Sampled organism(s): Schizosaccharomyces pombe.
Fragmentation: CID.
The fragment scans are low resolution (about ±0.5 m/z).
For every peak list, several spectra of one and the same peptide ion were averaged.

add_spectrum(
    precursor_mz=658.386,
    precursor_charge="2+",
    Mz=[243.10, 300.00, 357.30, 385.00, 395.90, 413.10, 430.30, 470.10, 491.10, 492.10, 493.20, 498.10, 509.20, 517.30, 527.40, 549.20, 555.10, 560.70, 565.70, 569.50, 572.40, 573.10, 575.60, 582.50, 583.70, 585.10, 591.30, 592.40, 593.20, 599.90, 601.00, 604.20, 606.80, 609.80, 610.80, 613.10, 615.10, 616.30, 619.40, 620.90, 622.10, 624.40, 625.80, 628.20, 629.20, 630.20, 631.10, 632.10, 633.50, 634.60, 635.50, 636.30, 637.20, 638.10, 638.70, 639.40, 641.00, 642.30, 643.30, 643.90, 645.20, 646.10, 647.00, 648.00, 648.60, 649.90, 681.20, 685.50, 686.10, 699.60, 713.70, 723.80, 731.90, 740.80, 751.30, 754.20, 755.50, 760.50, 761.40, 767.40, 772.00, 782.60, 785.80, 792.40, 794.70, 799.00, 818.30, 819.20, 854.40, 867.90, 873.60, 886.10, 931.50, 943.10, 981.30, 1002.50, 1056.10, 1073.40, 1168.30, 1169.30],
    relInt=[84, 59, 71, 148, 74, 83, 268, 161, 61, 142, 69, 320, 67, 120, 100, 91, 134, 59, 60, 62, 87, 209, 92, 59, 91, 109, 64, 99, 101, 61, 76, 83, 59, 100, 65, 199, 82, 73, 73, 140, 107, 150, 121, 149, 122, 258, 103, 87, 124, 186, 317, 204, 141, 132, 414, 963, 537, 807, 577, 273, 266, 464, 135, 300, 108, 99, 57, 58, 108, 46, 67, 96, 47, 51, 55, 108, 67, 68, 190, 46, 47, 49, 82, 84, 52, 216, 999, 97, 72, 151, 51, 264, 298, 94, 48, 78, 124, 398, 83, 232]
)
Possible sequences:
* IEAALGMISGLIK | 99%
Formula: C59H106N14O17S | Explained intensity: 27% | Species: Schizosaccharomyces pombe | Order not fixed by the main ion series: I1-E2, G10-I12
Identified fragments:
818.30: y8
1073.40: y11
498.10: b5
931.50: y9
430.30: y4
886.10: b9
630.20: y6
1169.30: b12
761.40: y7
470.10: a5
385.00: b4
555.10: b6
517.30: y5
686.10: b7
631.10: y6 13C
819.20: y8 13C
243.10: b2 or y2-NH3
413.10: y4-NH3
1002.50: y10